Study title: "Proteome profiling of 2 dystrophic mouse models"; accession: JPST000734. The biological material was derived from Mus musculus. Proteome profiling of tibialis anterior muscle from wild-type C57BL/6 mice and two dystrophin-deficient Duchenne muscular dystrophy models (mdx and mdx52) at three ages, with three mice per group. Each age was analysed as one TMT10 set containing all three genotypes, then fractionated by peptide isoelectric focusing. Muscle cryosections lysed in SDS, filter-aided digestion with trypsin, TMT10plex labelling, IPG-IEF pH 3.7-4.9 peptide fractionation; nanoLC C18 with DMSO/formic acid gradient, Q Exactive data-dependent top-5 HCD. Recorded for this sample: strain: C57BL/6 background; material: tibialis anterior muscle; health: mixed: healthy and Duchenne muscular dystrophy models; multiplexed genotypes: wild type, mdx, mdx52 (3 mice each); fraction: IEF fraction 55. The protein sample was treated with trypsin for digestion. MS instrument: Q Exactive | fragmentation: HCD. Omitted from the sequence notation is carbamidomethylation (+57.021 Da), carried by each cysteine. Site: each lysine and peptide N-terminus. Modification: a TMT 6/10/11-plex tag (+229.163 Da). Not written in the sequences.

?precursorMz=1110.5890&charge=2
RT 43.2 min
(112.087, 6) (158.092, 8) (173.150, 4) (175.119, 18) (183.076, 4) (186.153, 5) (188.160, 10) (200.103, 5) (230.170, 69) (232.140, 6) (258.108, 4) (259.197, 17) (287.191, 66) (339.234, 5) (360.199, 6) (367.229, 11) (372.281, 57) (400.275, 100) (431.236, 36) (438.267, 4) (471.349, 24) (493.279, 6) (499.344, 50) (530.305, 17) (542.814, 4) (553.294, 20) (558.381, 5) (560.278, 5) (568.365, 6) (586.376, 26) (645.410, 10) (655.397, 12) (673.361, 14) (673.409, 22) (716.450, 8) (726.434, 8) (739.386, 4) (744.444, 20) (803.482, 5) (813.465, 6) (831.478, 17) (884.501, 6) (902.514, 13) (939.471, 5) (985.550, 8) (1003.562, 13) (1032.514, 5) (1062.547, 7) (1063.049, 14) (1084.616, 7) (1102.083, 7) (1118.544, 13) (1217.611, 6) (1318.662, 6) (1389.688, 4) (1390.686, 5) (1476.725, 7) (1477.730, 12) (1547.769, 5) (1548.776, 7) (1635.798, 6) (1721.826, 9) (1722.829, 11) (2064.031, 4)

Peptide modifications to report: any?
Modifications to report: none.

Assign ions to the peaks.
y1 +R = 175.119 | y2 +G = 232.140 | y3 +Q = 360.199 | y4 +A = 431.236 | y5 +E = 560.278 | y6 +L = 673.361 | y10 = 1118.544 | y11 +V = 1217.611 | y12 +T = 1318.662 | y13 +A = 1389.688 | y14 +S = 1476.725 | y15 +A = 1547.769 | y17 +SS = 1721.826 | b1 +G = 287.191 | b2 +L = 400.275 | b3 +V = 499.344 | b4 +S = 586.376 | b5 +S = 673.409 | b6 +A = 744.444 | b7 +S = 831.478 | b8 +A = 902.514 | b9 +T = 1003.562 | y1-NH3 = 158.092 | b4-H2O = 568.365 | b5-H2O = 655.397 | b6-H2O = 726.434 | b7-H2O = 813.465 | b8-H2O = 884.501 | b9-H2O = 985.550 | b10-H2O = 1084.616 | a1 = 259.197 | a2 = 372.281 | a3 = 471.349 | a4 = 558.381 | a5 = 645.410 | a6 = 716.450 | a7 = 803.482 | precursor-NH3^2+ = 1102.083 | internal-AQ = 200.103 | internal-QE = 258.108 | imm R-NH3 = 112.087 | whole tag = 230.170 | y13 isotope = 1390.686 | y14 isotope = 1477.730 | y15 isotope = 1548.776 | y17 isotope = 1722.829

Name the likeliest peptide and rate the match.
GLVSSASATVSTQELEAQGR, probability 99%

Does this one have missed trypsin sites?
No, none.

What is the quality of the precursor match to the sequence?
Computed m/z 1110.5871, giving +1.7 ppm error.